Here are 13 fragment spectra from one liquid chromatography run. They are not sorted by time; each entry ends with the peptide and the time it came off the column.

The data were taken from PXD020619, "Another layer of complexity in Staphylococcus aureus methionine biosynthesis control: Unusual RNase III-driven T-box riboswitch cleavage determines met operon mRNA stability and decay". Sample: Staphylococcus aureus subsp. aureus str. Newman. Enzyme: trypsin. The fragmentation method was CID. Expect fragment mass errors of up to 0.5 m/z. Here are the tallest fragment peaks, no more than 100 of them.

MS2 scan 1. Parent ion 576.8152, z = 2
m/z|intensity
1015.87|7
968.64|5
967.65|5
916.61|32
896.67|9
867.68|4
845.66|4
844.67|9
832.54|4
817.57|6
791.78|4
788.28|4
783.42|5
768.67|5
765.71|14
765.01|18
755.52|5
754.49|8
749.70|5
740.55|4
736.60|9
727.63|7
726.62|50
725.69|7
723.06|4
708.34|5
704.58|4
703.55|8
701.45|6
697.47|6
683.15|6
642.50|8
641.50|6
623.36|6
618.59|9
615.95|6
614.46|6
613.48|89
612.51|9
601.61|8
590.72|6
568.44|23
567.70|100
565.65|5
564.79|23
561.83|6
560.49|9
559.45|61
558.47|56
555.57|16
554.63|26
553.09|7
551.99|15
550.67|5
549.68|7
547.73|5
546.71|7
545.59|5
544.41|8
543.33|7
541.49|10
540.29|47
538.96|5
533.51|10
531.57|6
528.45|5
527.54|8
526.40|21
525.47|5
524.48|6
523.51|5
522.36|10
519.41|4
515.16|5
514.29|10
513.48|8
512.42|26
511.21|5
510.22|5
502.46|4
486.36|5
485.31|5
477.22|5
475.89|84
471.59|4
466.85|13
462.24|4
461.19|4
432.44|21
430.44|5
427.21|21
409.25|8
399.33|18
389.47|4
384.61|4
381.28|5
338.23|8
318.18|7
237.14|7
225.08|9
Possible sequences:
1) SDSHITILTR(+10.01) [99%]
Fragment assignments: y3-H2O 381.28, y3 399.33, b4-H2O 409.25, b4 427.21, y7++ 432.44, y8-H2O++ 466.85, y8++ 475.89, y4 512.42, y4 M+1 513.48, b5-H2O 522.36, y9++ 533.51, b5 540.29, b5 M+1 541.49, p-H2O++ 567.70, y5 613.48, y5 M+1 614.46, b6-H2O 623.36, y6 726.62, y6 M+1 727.63, b7 754.49, b7 M+1 755.52
Elution time: 49.0 minutes

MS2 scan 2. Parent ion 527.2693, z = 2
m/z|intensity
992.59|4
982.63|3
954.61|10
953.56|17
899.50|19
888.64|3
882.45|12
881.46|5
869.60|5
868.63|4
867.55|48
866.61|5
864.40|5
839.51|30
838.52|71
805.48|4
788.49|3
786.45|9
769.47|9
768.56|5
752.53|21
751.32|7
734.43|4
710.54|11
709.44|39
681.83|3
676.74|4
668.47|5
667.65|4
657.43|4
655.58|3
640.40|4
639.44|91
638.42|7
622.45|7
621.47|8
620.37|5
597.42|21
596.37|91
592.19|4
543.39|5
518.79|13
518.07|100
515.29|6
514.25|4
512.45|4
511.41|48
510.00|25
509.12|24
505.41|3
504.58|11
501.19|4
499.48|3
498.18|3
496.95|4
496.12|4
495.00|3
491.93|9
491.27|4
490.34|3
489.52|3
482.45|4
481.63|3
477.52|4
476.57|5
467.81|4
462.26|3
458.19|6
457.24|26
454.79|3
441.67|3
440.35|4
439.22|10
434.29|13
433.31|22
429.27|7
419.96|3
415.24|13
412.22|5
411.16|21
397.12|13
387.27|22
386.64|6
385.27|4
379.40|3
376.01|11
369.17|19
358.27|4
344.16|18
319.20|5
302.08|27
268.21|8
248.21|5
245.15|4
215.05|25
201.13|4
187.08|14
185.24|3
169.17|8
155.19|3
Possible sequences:
1) ADDIQNEIK(+8.01) [99%]
Fragment assignments: y1 155.19, b2-H2O 169.17, b2 187.08, y2 268.21, b3 302.08, y3-H2O 379.40, a4 387.27, b4 415.24, y8++ 491.93, y4 511.41, y4 M+1 512.45, a5 515.29, p-H2O++ 518.07, b5 543.39, y5-H2O 621.47, y5 639.44, b6 657.43, y6 752.53, b7-NH3 769.47, b7 786.45, y7 867.55, y7 M+1 868.63, b8-H2O 881.46, b8-NH3 882.45, b8 899.50, y8 982.63
Elution time: 45.7 minutes

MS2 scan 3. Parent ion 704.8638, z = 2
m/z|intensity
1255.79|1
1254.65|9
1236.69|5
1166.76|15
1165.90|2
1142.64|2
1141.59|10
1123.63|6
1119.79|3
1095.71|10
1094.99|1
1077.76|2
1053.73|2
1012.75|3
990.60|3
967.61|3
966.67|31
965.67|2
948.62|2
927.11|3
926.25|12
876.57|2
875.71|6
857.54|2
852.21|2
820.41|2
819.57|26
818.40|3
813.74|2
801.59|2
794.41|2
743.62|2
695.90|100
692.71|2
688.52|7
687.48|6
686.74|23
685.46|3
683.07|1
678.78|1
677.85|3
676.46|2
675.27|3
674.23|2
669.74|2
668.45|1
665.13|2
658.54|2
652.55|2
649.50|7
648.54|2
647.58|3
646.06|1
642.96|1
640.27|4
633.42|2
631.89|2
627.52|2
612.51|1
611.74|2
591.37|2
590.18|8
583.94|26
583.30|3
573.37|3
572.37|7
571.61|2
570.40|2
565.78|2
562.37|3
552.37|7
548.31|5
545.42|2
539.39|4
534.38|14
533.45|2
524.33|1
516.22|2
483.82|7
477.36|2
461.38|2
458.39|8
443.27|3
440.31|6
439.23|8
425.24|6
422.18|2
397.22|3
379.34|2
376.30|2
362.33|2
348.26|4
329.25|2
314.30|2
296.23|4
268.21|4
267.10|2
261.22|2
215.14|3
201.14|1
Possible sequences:
1) EIAEFIGDHEIK(+8.01) [99%]
Fragment assignments: y2 268.21, b3-H2O 296.23, y3-H2O 379.34, b4-H2O 425.24, b4 443.27, y4 534.38, a5 562.37, b5-H2O 572.37, y10++ 583.94, y5 649.50, b6-H2O 685.46, y6-H2O 688.52, p-H2O++ 695.90, y7 819.57, y7 M+1 820.41, y8-H2O 948.62, y8 966.67, y8 M+1 967.61, y9 1095.71, b10-H2O 1123.63, b10 1141.59, b10 M+1 1142.64, y10 1166.76, b11-H2O 1236.69, b11 1254.65, b11 M+1 1255.79
Elution time: 80.2 minutes

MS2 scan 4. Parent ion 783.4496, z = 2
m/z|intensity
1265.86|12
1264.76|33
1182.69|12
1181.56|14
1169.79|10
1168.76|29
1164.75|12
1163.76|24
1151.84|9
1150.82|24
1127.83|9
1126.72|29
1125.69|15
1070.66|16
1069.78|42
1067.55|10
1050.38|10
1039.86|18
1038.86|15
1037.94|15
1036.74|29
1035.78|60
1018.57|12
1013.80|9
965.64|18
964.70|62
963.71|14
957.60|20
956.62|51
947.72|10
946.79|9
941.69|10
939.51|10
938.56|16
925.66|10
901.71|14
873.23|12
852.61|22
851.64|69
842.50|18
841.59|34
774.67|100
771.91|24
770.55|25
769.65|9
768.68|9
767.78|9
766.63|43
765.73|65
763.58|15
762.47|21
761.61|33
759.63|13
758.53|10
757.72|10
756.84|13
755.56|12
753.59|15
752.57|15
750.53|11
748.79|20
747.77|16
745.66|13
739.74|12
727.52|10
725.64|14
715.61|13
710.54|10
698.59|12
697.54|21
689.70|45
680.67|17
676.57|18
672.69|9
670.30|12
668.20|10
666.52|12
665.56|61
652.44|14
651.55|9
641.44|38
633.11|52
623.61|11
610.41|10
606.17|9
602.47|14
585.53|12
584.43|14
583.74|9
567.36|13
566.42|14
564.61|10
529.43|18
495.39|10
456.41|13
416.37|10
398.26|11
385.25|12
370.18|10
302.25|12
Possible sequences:
1) STLTQALADK(+8.01)LNFK(+8.01) [99%]
Fragment assignments: b3 or y2 302.25, b4-H2O 385.25, y3 416.37, y4 529.43, b6-H2O 584.43, b6 602.47, y11++ or b12++ 633.11, y5 665.56, y5 M+1 666.52, y12++ 689.70, b7-H2O 697.54, b7-H2O M+1 698.59, b7 715.61, p-H2O++ 774.67, y7 851.64, y7 M+1 852.61, y8 964.70, y8 M+1 965.64, y9 1035.78, y9 M+1 1036.74, b11 1150.82, b11 M+1 1151.84, y10 1163.76, y10 M+1 1164.75, y11 or b12 1264.76
Elution time: 99.1 minutes

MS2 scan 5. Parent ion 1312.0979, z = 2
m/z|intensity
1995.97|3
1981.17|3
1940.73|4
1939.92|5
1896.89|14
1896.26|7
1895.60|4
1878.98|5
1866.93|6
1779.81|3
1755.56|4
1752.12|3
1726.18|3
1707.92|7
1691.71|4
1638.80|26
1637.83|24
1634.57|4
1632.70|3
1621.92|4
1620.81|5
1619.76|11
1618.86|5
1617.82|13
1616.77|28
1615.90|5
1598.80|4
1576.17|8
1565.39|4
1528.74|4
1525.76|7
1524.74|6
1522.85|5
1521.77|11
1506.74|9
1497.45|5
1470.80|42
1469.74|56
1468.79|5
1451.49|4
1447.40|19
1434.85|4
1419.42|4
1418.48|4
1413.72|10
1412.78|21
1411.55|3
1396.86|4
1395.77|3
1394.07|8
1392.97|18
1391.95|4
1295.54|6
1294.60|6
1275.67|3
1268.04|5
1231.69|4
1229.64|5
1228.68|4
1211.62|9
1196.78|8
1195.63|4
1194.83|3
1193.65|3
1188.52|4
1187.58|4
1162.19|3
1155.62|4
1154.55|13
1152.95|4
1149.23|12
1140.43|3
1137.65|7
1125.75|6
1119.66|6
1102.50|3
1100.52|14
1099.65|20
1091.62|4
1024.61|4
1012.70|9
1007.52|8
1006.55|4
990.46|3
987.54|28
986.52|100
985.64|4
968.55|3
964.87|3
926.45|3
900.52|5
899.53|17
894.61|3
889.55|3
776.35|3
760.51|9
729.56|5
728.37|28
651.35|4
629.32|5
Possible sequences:
1) NVIIEDC(+57.02)YFGPSELPEMGSWNR(+10.01) [99%]
Fragment assignments: y5 629.32, y6 760.51, y7 889.55, y8-H2O 968.55, y8 986.52, y8 M+1 987.54, b8-NH3 990.46, b8 1007.52, y9 1099.65, y9 M+1 1100.52, b9-NH3 1137.65, y19++ 1149.23, b9 1154.55, b9 M+1 1155.62, b10-H2O 1193.65, b10 1211.62, y10 1228.68, y12 1412.78, y12 M+1 1413.72, y13 1469.74, y13 M+1 1470.80, b13-H2O 1506.74, b13 1524.74, b13 M+1 1525.76, y14-H2O 1598.80, y14 1616.77, y14 M+1 1617.82, b14-H2O 1619.76, b14 1637.83, b14 M+1 1638.80, y15 1779.81, y16 1939.92, y16 M+1 1940.73
Elution time: 132.7 minutes

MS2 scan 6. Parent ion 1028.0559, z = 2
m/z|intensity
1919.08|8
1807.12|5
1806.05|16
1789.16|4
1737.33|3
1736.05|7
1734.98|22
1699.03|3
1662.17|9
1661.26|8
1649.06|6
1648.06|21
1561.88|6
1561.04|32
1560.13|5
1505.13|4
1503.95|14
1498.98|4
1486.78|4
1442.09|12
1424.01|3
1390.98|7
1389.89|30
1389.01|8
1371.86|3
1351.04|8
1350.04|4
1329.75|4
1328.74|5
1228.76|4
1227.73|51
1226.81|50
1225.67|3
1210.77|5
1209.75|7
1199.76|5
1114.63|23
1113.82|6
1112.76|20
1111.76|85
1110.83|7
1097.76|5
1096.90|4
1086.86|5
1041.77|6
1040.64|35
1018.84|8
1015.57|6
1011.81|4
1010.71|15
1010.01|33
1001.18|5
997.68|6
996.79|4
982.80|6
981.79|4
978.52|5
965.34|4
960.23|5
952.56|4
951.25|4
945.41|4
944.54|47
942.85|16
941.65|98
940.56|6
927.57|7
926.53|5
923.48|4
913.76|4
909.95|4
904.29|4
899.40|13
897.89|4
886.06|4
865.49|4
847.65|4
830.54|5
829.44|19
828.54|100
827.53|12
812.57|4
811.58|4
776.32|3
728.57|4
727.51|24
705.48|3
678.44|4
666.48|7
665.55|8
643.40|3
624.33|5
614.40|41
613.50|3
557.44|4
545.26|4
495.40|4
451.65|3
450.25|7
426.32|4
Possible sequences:
1) K(+8.01)LASSGNYDAVITLGC(+57.02)VIR(+10.01) [99%]
Fragment assignments: b5 495.40, y4 557.44, y5 614.40, b7 666.48, y6 727.51, y6 M+1 728.57, y7 828.54, b9-H2O 926.53, b9-NH3 927.57, y8 941.65, y8 M+1 942.85, b9 944.54, b9 M+1 945.41, y18++ 960.23, b10-H2O 997.68, b10 1015.57, y9 1040.64, y9 M+1 1041.77, y10 1111.76, y10 M+1 1112.76, b11 1114.63, a12 1199.76, y11 1226.81, b12 1227.73, b12 M+1 1228.76, b13 1328.74, b13 M+1 1329.75, y12-H2O 1371.86, y12 1389.89, y12 M+1 1390.98, y13-NH3 1486.78, b15 1498.98, y13 1503.95, y13 M+1 1505.13, y14 1561.04, y14 M+1 1561.88, y15 1648.06, y15 M+1 1649.06, y16 1734.98, y16 M+1 1736.05, y17 1806.05, y17 M+1 1807.12, y18 1919.08
Elution time: 92.8 minutes

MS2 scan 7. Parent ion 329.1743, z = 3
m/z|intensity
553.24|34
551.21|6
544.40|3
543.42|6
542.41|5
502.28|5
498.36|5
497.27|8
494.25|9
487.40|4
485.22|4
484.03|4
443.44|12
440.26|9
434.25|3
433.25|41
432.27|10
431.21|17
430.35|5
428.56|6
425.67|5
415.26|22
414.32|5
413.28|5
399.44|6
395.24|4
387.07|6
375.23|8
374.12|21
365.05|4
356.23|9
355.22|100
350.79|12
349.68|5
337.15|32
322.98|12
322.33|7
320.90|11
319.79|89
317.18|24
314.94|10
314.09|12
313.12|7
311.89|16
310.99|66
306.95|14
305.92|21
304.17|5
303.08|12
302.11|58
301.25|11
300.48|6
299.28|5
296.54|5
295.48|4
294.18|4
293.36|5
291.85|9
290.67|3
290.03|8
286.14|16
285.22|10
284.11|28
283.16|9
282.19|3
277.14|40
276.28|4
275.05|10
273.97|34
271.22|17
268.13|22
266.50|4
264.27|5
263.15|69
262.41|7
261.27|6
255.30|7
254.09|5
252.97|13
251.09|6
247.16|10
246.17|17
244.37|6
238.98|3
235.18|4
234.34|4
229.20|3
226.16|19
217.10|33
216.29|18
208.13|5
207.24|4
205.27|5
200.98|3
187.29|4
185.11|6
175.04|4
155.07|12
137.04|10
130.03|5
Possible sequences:
1) THGSGLFTR(+10.01) [98%]
Fragment assignments: y1 185.11, y3++ 217.10, y4++ 273.97, b6++ 277.14, y2 286.14, y5++ 302.11, b7++ 350.79, y7++ 374.12, y3 433.25, y3 M+1 434.25, b5 440.26, b6 553.24
Elution time: 28.3 minutes

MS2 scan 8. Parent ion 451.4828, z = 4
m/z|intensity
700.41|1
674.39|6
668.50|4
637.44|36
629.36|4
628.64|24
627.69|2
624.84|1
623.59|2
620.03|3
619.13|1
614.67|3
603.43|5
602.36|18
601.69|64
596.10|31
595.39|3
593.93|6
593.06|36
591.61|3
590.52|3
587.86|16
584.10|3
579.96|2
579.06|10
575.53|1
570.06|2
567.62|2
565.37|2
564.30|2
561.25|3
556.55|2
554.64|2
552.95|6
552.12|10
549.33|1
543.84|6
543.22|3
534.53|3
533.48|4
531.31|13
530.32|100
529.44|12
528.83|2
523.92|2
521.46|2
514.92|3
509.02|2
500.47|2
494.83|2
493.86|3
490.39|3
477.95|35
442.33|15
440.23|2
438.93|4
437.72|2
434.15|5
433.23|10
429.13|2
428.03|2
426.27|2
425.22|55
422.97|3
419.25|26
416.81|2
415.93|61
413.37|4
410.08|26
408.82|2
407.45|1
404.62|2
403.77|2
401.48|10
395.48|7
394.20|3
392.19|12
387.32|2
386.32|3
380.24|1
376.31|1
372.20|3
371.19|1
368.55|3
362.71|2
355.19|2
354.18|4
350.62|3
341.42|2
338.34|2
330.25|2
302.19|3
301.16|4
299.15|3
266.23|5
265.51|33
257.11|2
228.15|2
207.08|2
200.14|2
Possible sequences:
1) QQDTK(+8.01)HELDVAPMFK(+8.01) [99%]
Fragment assignments: b3 372.20, b11+++ 425.22, y3 433.23, y12+++ 477.95, y9++ 529.44, y4 530.32, y4 M+1 531.31, b9++ 552.12, b10-H2O++ 593.06, b10++ or y5 601.69, b11-H2O++ 628.64, b11++ 637.44
Elution time: 66.2 minutes

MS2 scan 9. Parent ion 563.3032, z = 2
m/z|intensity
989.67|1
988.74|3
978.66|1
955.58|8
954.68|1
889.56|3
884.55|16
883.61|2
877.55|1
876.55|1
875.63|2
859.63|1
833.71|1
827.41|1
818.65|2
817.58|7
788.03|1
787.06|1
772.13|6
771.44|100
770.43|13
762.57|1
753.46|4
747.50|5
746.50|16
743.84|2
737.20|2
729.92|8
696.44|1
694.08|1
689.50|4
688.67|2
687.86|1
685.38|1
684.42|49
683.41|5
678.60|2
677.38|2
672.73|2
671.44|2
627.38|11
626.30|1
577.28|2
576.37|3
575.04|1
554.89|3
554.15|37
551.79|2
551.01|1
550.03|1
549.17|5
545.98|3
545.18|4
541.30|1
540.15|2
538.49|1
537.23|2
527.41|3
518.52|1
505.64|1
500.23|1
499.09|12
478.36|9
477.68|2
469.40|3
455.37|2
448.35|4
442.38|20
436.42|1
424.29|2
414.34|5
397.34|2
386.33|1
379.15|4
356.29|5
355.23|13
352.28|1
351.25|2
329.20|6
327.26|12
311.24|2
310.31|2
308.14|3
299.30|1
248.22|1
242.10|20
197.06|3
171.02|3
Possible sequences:
1) GLAISGGDVGGSK(+8.01) [99%]
Fragment assignments: y2 or b3 242.10, a4 327.26, b4 355.23, y4 356.29, a5 414.34, b5 442.38, y5 455.37, y11++ 478.36, p-H2O++ 554.15, y7 627.38, y8 684.42, y8 M+1 685.38, b9 770.43, y9 771.44, y10 or b11 884.55, y11 955.58
Elution time: 48.9 minutes

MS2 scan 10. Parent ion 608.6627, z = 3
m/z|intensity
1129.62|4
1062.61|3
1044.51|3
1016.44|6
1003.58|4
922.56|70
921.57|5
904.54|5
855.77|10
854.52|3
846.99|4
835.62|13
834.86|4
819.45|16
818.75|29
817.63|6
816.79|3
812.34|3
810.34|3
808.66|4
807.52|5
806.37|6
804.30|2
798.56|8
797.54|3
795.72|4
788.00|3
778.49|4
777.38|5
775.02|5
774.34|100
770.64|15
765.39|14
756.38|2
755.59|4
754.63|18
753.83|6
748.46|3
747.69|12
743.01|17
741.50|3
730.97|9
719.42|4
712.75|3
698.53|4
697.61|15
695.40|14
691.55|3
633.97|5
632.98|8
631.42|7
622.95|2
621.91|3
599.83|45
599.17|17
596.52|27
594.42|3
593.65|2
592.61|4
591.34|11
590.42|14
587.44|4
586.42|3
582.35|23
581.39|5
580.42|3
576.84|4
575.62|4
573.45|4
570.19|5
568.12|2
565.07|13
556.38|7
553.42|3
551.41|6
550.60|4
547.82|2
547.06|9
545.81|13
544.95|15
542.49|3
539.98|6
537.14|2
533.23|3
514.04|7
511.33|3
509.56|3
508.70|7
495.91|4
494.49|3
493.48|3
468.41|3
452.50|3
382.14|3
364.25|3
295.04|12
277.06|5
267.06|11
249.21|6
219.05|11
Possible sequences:
1) LYSTDK(+8.01)GDQLIAELNK(+8.01) [99%]
Fragment assignments: a2 249.21, b2 277.06, y4 511.33, y5 582.35, y6 695.40, y13++ 730.97, y14-H2O++ 765.39, y14++ 774.34, b15++ 835.62, y15++ 855.77, b9 1016.44, b10 1129.62
Elution time: 84.3 minutes

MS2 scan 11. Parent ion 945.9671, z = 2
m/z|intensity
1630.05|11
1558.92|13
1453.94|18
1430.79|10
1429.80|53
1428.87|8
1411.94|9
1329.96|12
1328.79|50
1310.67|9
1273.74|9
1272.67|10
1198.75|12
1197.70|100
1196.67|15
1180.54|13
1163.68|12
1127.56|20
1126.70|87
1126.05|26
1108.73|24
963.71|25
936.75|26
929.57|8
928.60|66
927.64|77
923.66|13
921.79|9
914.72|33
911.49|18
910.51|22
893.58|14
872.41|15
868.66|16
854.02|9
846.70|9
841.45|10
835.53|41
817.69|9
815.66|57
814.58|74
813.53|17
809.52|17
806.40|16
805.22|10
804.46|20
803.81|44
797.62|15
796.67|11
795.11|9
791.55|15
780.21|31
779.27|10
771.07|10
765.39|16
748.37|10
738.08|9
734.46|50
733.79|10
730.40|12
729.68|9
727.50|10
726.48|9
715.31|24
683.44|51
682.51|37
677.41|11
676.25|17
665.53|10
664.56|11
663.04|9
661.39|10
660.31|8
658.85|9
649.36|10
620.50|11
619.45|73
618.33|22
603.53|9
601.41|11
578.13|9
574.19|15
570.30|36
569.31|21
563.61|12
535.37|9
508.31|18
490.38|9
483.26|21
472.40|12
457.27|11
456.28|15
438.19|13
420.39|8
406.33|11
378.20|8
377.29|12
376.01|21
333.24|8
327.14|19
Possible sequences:
1) FNAETMAYQTDK(+8.01)GTGIK(+8.01) [99%]
Fragment assignments: b3 333.24, y5 483.26, a5 535.37, y6-H2O 601.41, y6 619.45, y6 M+1 620.50, b6-H2O 676.25, y7 734.46, b7-NH3 748.37, b7 765.39, y14++ 780.21, y8 835.53, b8-H2O 910.51, y9 963.71, y10 1126.70, y10 M+1 1127.56, y11 1197.70, y11 M+1 1198.75, b11 1272.67, b11 M+1 1273.74, y12 1328.79, y12 M+1 1329.96, y13 1429.80, y13 M+1 1430.79, y14 1558.92
Elution time: 61.1 minutes

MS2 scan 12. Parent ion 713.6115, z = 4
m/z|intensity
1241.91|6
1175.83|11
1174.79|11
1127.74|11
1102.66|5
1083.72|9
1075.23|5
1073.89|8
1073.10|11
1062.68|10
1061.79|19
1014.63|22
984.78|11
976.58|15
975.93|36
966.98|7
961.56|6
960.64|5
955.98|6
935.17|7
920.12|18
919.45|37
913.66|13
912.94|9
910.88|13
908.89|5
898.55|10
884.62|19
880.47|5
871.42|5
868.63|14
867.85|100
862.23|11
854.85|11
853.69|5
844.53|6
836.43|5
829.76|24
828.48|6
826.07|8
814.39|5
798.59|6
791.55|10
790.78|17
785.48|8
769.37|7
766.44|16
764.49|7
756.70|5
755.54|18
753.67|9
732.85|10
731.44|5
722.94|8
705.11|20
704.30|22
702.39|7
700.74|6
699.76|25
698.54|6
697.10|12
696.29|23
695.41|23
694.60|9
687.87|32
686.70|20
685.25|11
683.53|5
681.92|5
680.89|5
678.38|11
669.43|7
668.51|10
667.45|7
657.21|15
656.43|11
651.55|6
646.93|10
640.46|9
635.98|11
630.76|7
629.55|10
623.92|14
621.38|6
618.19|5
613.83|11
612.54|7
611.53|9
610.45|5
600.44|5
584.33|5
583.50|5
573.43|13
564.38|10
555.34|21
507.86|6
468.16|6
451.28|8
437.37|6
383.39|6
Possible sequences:
1) NK(+8.01)DDIIGHIEEDR(+10.01)NSNVESIQIER(+10.01) [99%]
Fragment assignments: b8++ 451.28, y4 555.34, y5 668.51, b12++ 694.60, y12++ 732.85, y19+++ 753.67, y6 755.54, y6 M+1 756.70, b7 764.49, y13++ 790.78, y21+++ 829.76, y22+++ 867.85, y7 884.62, y15++ 919.45, b16++ 935.17, y16++ 975.93, b17++ 984.78, b9 1014.63, y18++ 1073.10, b19-H2O++ 1083.72
Elution time: 82.7 minutes

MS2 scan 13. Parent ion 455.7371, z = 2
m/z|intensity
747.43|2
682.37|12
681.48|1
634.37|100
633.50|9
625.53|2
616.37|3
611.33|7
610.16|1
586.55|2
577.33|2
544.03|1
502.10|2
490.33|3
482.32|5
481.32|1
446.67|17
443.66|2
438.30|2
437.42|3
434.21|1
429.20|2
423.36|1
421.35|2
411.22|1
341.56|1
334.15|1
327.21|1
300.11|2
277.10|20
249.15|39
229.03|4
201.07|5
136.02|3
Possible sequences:
1) YIGSYAAR(+10.01) [99%]
Fragment assignments: a2 249.15, b2 277.10, y3 327.21, p-H2O++ 446.67, y4 490.33, y5 577.33, y6-H2O 616.37, y6 634.37
Elution time: 35.5 minutes